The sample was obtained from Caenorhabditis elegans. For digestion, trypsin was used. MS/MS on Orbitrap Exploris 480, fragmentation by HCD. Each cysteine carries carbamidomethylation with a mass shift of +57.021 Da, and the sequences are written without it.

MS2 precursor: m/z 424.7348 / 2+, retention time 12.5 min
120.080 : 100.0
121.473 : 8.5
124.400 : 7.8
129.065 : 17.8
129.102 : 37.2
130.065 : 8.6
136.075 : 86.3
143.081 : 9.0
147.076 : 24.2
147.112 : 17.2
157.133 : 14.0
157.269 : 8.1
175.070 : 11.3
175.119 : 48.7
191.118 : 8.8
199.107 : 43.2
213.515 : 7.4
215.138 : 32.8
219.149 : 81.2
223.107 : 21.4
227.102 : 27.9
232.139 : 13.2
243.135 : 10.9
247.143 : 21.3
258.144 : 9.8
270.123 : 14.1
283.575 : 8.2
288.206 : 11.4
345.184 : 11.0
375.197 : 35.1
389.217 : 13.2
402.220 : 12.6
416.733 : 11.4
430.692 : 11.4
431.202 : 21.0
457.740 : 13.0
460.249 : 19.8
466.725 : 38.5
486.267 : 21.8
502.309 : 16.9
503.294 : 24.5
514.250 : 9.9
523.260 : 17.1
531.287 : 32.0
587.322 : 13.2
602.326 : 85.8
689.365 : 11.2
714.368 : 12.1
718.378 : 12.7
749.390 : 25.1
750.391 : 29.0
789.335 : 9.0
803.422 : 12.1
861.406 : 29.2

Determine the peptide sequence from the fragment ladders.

At charge 2+, a precursor m/z of 424.7348 gives a neutral mass of 847.455 Da.

The y-ion series, read from the C-terminus, with a start of 19.018 (water plus a proton):
y1 147.112: +128.094 = K
y ion 531.287: +384.175 = unidentified residues
y ion 602.326: +71.039 = A
y ion 749.390: +147.064 = F
Gap from the last y ion to MH+: 99.07 = V

b ions, from the N-terminus, starting at a proton (1.007):
b2 247.143: +246.136 = perhaps F + V (order unknown)
b4 389.217: +142.074 = possibly A + A
b5 460.249: +71.032 = A
Whole peptide (MH+, less water) minus the last b ion: 370.20 = unidentified residues

Given the precursor mass, the b ion at 389.217 and the y ion at 531.287 break bonds that are 71.03 apart: A
Given the precursor mass, the b ion at 460.249 and the y ion at 147.112 break bonds that are 242.11 apart: perhaps E + L/I, or N + Q (order unknown)

Partial sequence: VFAAA[gap 242.11]K.

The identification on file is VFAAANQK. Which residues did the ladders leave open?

NQ accounts for the 242.11 gap (calc. 242.102).
Peptide mass: 847.455 Da (calculated).

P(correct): 99%
Peak labels: imm F (120.080) | y1-H2O (129.102) | y1 (147.112) | a2 (219.149) | b2 (247.143) | y2-NH3 (258.144) | y7²⁺ (375.197) | b4 (389.217) | b5 (460.249) | y5-NH3 (514.250) | y5 (531.287) | y6 (602.326) | y7 (749.390)